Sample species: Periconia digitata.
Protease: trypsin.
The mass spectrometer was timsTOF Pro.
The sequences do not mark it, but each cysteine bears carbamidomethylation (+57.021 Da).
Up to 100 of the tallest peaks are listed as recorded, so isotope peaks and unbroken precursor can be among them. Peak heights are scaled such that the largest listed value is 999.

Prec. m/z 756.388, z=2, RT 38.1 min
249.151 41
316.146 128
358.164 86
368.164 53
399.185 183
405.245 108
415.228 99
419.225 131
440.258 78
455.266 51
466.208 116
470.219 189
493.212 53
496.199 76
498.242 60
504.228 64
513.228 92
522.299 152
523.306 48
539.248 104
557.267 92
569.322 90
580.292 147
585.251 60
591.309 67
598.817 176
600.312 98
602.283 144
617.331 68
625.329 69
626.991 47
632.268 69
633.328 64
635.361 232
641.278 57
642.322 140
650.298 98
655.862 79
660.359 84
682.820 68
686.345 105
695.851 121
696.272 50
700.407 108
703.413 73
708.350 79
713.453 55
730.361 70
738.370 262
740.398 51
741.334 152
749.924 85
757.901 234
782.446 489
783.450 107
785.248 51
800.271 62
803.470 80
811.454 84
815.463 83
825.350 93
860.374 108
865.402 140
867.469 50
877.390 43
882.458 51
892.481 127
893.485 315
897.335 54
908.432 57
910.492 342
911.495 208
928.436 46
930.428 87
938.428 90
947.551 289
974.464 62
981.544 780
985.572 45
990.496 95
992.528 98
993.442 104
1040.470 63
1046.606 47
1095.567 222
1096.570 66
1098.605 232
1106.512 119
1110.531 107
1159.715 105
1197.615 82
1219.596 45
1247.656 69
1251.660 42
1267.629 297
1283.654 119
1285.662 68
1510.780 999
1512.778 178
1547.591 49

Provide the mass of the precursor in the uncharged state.
1510.761 Da, calculated as (m/z − 1.00728) × 2.

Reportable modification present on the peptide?
No, nothing to report.

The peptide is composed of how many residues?
It has 13 residues.

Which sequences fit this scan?
DLSTNAQFIDFIK [near certain]

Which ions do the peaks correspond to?
316.15 → b3+
399.19 → b4-H2O+
513.23 → b5-H2O+
522.30 → y4+
523.31 → y4+ iso1
585.25 → b6-NH3+
598.82 → y10++
602.28 → b6+
633.33 → y11-H2O++
642.32 → y11++
782.45 → y6+
783.45 → y6+ iso1
860.37 → b8-NH3+
877.39 → b8+
892.48 → y7-H2O+
893.49 → y7-NH3+
910.49 → y7+
911.50 → y7+ iso1
981.54 → y8+
990.50 → b9+
1095.57 → y9+
1096.57 → y9+ iso1
1283.65 → y11+

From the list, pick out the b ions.
b3, b6, b8 and b9.

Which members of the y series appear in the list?
y4, y6, y7, y8, y9, y10 and y11.

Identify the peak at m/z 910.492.
m/z: 910.492 | Ion: y7+ | Description: the last 7 residues (QFIDFIK), charge 1+